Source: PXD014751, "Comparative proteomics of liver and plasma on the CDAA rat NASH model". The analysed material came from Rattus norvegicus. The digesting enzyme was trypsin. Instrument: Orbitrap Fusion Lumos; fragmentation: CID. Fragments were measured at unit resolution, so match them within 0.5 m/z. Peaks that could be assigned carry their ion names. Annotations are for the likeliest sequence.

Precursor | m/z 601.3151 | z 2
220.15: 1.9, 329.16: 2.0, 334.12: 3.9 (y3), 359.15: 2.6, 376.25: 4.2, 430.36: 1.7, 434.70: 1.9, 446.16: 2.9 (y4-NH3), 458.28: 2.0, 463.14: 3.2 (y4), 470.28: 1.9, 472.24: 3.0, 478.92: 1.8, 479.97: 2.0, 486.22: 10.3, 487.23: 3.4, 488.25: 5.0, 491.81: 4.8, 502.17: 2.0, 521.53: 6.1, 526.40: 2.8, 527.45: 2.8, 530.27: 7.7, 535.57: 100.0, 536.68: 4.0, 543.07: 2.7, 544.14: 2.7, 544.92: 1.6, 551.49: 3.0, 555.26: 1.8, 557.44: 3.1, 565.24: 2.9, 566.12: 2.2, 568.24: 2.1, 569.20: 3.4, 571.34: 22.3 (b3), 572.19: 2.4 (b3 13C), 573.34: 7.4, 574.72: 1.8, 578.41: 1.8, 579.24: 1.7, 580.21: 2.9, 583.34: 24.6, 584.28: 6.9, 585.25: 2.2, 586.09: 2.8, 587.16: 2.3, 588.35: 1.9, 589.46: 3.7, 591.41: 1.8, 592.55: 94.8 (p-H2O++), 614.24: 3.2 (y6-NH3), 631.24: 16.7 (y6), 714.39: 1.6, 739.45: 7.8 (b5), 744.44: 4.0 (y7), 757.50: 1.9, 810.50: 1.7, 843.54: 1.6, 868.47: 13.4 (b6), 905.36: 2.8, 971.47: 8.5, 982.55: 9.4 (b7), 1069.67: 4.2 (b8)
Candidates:
1. [+229.1629]-IDLPAENSN | 0.99
Modifications: a TMT 6/10/11-plex tag on the N-terminus; Chemical formula: C48[13C]4H85N12[15N]O19; Theoretical neutral mass: 1200.6189 Da; Explained intensity: 40%; Backbone bonds with an ion: 6 of 8; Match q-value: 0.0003; Species: Rattus norvegicus; Termini: one end was not made by the enzyme